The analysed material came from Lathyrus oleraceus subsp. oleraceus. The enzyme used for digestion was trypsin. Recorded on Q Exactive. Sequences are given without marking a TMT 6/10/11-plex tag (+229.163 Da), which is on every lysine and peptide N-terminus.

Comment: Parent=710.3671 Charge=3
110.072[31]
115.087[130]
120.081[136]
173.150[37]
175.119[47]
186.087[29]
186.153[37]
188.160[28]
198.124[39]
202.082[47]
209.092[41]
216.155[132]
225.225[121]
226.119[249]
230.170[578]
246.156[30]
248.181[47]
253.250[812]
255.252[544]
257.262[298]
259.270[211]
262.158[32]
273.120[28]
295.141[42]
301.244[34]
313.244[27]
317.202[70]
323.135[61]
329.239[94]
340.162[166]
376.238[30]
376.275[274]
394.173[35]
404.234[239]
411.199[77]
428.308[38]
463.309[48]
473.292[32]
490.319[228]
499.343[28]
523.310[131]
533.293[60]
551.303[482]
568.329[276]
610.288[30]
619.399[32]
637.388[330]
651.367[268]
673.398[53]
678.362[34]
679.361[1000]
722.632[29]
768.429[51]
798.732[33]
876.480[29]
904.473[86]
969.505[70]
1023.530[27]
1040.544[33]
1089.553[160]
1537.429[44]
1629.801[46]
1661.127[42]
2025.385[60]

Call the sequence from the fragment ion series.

Precursor m/z = 710.3671, charge = 3+, neutral mass = 2128.079 Da.

y-ion series, C-terminus onward, starting at 19.018 (water plus a proton):
y1 376.275: +357.257 = K(+229.16)
y2 490.319: +114.044 = N
y3 637.388: +147.069 = F
y4 768.429: +131.041 = M
y6 969.505: +201.076 = a gap that could be N + S
y7 1040.544: +71.039 = A
Taking the last y ion from MH+ leaves 1088.54 = a gap that this step does not resolve

Starting from a proton (1.007), the b series reads from the N-terminus:
b1 317.202: +316.195 = S with the terminal +229.16
b2 404.234: +87.032 = S
b3 551.303: +147.069 = F
b4 679.361: +128.058 = Q
b6 904.473: +225.112 = a gap that could be P + Q
b8 1089.553: +185.080 = a gap that could be A + N, or G + Q

The steps fix SSFQ<gap 225.112><gap 185.080>A<gap 201.076>MFNK, where a mass stands for residues that they leave open.

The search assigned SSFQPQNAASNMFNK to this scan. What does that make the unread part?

Gap 225.112 -> PQ (225.111)
Gap 185.080 -> NA (185.080)
Gap 201.076 -> SN (201.075)
Total: 2128.078 Da calculated, 2128.079 Da from the precursor.

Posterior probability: 99%
Explained peaks:
120.081	imm(F)
230.170	whole tag
273.120	int ASN
317.202	b1
340.162	int PQN
376.238	a2
376.275	y1
404.234	b2
411.199	int PQNA
473.292	y2-17
490.319	y2
523.310	a3
533.293	b3-18
551.303	b3
637.388	y3
651.367	a4
679.361	b4
768.429	y4
876.480	a6
904.473	b6
969.505	y6
1040.544	y7
1089.553	b8